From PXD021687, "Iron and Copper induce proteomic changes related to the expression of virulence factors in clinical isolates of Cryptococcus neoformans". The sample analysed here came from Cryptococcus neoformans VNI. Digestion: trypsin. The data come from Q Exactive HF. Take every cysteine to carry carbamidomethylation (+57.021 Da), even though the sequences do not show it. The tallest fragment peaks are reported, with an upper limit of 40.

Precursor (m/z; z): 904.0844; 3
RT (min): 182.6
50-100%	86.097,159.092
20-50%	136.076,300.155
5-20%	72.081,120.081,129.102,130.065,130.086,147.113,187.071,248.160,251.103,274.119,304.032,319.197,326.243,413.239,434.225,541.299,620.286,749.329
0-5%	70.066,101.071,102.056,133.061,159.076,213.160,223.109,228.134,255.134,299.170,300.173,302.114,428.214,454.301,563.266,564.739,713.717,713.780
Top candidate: DALLQGLQEAEDWLYSEEGEDATK - 0.99
PTMs: none
Precursor mass error: +0.7 ppm
Bonds covered: 12 of 23
Organism: Cryptococcus neoformans
Residues the ladder does not order: D1-A2, G6-L14, Y15-E17
Matched peaks:
immonium L/I 86.097
immonium Q 101.071
immonium E 102.056
y1-H2O 129.102
y1-NH3 130.086
immonium Y 136.076
y1 147.113
a2 159.076
immonium W 159.092
b2 187.071
internal-YS-CO 223.109
y2 248.160
internal-YS 251.103
internal-DW-CO 274.119
internal-LQG 299.170
b3 300.155
internal-WL 300.173
internal-DW 302.114
y3 319.197
b4 413.239
internal-GLQE 428.214
y4 434.225
b5 541.299
y5 563.266
y10^2 564.739
y6 620.286
y7 749.329